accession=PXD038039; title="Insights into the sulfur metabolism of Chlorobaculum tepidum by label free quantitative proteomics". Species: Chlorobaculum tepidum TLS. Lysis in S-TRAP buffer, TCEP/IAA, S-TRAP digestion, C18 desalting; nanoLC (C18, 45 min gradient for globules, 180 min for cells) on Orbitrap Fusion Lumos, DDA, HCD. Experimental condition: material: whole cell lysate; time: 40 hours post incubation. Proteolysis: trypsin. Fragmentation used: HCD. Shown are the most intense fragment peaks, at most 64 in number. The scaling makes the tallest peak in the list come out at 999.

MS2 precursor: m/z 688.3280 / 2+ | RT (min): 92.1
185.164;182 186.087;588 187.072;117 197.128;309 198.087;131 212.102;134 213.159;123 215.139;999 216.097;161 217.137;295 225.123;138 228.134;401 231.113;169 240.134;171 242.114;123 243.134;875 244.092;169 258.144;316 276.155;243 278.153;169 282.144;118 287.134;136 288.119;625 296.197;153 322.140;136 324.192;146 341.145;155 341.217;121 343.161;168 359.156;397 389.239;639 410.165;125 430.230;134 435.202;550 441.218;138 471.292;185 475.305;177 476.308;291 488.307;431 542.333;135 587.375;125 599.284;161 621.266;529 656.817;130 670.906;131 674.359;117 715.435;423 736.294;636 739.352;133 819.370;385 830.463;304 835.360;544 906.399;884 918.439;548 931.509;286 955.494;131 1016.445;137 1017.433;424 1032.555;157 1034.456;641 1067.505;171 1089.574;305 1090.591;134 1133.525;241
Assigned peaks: 215.139 (a2), 225.123 (b2-H2O), 243.134 (b2), 287.134 (y2-NH3), 324.192 (b3-H2O), 341.217 (internal LVQ), 435.202 (y3), 621.266 (y5), 736.294 (y6), 835.360 (y7), 906.399 (y8), 1016.445 (y9-H2O), 1017.433 (y9-NH3), 1034.456 (y9), 1133.525 (y10)
Rank 1: ELVQAVDADMER [99%]
Modifications: none
Formula: C56H94N16O22S
Intensity explained: 38%
Protein match: Lipoate-protein ligase A, putative (CT1342, Q8KCS1)
Position in protein: 177-188
Observed mass: 1374.641 Da